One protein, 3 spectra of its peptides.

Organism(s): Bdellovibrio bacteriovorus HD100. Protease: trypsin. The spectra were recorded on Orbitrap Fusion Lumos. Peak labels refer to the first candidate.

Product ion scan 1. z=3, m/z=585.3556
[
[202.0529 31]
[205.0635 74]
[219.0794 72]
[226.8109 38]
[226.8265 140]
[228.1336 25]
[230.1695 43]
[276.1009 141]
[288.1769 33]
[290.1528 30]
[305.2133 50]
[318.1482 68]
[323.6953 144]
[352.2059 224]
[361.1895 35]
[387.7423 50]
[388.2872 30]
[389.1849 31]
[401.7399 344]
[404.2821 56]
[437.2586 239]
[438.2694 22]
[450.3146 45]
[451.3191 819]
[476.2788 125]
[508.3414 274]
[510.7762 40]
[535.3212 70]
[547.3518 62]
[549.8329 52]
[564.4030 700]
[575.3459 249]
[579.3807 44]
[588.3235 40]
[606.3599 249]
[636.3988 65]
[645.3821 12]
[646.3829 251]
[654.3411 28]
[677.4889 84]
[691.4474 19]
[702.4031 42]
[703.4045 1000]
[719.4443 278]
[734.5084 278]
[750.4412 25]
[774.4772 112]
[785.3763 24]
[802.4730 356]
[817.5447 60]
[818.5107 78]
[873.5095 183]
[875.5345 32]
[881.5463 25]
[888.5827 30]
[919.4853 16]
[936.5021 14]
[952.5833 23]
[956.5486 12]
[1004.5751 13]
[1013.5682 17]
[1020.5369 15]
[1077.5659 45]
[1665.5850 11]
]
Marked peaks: 451.32 y1 +K(tmtpro); 564.40 y2 +I; 677.49 y3 +L; 734.51 y4 +G; 881.55 y5 +M(ox); 952.58 y6 +A; 476.28 b2 +(tmtpro)-GN; 575.35 b3 +V; 646.38 b4 +A; 703.40 b5 +G; 802.47 b6 +V; 873.51 b7 +A; 1020.54 b8 +M(ox); 1077.57 b9 +G; 817.54 y5-CH4SO; 888.58 y6-CH4SO; 956.55 b8-CH4SO; 1013.57 b9-CH4SO; 547.35 a3; 774.48 a6; 205.06 int(M(ox)G); 219.08 int(AM(ox)); 228.13 int(VAG); 276.10 int(AM(ox)G); 318.15 int(VAM(ox)); 389.18 int(AM(ox)GL); 305.21 whole tag
Ranked matches:
  (tmtpro)-GNVAGVAM(ox)GLIK(tmtpro)	0.99

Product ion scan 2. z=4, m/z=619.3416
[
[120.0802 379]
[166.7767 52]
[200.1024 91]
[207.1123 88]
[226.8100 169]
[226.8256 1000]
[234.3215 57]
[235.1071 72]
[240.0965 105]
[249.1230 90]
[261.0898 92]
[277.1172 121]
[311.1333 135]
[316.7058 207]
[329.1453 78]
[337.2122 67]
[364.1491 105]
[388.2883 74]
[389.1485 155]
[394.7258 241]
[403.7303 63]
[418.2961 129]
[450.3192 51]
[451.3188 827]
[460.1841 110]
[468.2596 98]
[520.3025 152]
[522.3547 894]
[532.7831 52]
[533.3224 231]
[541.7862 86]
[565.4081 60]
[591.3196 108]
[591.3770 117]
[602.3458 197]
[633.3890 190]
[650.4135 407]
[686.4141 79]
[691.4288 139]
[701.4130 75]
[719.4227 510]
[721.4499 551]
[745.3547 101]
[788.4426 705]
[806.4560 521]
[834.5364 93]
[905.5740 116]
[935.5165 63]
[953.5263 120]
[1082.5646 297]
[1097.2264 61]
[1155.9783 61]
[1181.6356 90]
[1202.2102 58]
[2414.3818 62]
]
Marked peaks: 451.32 y1 +K(tmtpro); 522.35 y2 +A; 650.41 y3 +Q; 721.45 y4 +A; 834.54 y5 +L; 905.57 y6 +A; 418.30 b1 +(tmtpro)-I; 533.32 b2 +D; 719.42 b4 +SV; 806.46 b5 +S; 953.53 b6 +F; 1082.56 b7 +E; 1181.64 b8 +V; 633.39 y3-NH3; 602.35 b3-H2O; 701.41 b4-H2O; 788.44 b5-H2O; 935.52 b6-H2O; 691.43 a4; 200.10 int(QA); 207.11 int(SF-CO); 235.11 int(SF); 249.12 int(FE-CO); 261.09 int(ME); 277.12 int(FE); 311.13 int(EQA-H2O); 329.15 int(EQA); 364.15 int(SFE); 389.15 int(MEQ); 460.18 int(MEQA); 120.08 imm(F)
Ranked matches:
  (tmtpro)-IDSVSFEVMEQALAQAK(tmtpro)	0.99

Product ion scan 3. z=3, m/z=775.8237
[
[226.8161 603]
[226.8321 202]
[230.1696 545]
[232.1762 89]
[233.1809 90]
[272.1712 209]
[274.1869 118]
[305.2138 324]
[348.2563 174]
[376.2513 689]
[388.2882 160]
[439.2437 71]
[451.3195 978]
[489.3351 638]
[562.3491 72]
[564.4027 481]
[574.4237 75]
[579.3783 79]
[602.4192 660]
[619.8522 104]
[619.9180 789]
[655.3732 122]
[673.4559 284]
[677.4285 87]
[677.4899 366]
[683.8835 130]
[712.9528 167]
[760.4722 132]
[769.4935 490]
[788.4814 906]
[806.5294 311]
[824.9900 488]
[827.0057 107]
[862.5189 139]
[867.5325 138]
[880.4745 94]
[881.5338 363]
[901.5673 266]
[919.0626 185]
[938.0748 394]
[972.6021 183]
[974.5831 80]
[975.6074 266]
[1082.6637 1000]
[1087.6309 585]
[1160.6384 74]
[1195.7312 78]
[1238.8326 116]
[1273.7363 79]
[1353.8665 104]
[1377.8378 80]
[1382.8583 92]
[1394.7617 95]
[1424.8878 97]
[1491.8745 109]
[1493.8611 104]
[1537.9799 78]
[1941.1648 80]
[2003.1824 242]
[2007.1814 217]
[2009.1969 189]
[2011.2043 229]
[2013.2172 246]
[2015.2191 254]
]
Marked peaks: 451.32 y1 +K(tmtpro); 564.40 y2 +L; 677.49 y3 +L; 806.53 y4 +E; 1238.83 y5 +K(tmtpro); 619.92 y5^2; 1353.87 y6 +D; 677.43 y6^2; 1424.89 y7 +A; 712.95 y7^2; 1537.98 y8 +I; 769.49 y8^2; 827.01 y9^2 +D; 862.52 y10^2 +A; 919.06 y11^2 +L; 975.61 y12^2 +L; 376.25 b1 +(tmtpro)-A; 489.34 b2 +L; 602.42 b3 +L; 673.46 b4 +A; 788.48 b5 +D; 901.57 b6 +I; 972.60 b7 +A; 1087.63 b8 +D; 760.47 b9^2 +K(tmtpro); 824.99 b10^2 +E; 881.53 b11^2 +L; 938.07 b12^2 +L; 348.26 a1; 574.42 a3; 562.35 int(K(tmtpro)E); 305.21 whole tag
Ranked matches:
  (tmtpro)-ALLADIADK(tmtpro)ELLK(tmtpro)	0.99

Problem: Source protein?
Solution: Polyribonucleotide nucleotidyltransferase (pnp, Q6MMS2).

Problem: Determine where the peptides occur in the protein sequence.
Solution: ALLADIADKELLK (278-290), GNVAGVAMGLIK (462-473), IDSVSFEVMEQALAQAK (514-530).

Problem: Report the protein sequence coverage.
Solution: covered=42; length=697 residues; coverage=6%